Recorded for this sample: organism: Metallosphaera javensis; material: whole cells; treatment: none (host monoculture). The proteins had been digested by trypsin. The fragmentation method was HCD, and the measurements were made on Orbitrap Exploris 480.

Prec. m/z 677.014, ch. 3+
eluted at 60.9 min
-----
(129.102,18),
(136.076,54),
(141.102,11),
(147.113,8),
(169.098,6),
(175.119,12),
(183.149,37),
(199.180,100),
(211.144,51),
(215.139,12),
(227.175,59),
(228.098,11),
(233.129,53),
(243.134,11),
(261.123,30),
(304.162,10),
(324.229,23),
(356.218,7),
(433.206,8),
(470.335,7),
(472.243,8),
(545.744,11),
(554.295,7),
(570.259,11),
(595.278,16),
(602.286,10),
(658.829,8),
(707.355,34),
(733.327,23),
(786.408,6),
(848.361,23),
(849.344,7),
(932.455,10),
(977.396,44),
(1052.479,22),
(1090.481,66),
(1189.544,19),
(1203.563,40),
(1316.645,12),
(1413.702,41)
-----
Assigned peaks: none made
Possible identities: unknown